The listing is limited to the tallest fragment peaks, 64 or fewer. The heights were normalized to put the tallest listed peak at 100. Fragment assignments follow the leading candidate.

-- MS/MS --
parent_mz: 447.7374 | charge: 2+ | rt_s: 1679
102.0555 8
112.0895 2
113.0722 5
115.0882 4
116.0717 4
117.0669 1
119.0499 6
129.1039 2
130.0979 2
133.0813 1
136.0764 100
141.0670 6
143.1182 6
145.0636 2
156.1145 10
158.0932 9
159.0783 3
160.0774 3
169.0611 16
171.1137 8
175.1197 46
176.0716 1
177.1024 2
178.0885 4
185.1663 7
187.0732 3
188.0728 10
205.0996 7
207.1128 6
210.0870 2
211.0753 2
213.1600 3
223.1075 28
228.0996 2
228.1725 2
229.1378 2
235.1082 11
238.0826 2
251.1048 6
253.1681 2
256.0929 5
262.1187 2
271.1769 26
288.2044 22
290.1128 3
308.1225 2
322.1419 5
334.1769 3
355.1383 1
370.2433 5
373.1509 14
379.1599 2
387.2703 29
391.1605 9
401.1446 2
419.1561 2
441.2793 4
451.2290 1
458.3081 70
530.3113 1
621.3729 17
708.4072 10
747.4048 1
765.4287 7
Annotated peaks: 136.0764 Imm-Y | 458.3081 y4 | 175.1197 y1 | 387.2703 y3 | 223.1075 internal-SY-28 | 271.1769 y2-17 | 288.2044 y2 | 621.3729 y5 | 169.0611 b2-18 | 235.1082 internal-YA | 708.4072 y6 | 158.0932 y1-17 | 102.0555 a1 | 171.1137 internal-AV | 765.4287 y7 | 185.1663 internal-VL-28 | 207.1128 internal-YA-28 | 143.1182 internal-AV-28 | 251.1048 internal-SY | 256.0929 b3-18 | 322.1419 internal-SYA | 370.2433 y3-17 | 441.2793 y4-17 | 213.1600 internal-VL | 334.1769 internal-YAV | 159.0783 a2 | 187.0732 b2 | 419.1561 b4-18 | 379.1599 internal-GSYA
Top candidate: EGSYAVLR
How sure: 0.99
Other contenders: none
PTMs: none; Chemical formula: C39H63N11O13; Precursor error: -0.5 ppm; Bonds covered: 7 of 7; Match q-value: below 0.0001; Observed mass: 893.460 Da

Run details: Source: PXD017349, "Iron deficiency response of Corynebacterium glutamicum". Organism: Corynebacterium glutamicum ATCC 13032. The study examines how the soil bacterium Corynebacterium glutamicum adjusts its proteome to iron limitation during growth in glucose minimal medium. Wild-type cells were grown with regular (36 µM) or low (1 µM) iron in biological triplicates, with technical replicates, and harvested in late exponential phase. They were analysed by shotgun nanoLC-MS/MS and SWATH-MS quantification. Sample details: strain: ATCC 13032; genotype: wild type; material: cells; medium: glucose minimal medium; time: late exponential phase; treatment: regular iron; dose: 36 µM iron. enzyme=trypsin. Run on TripleTOF 6600.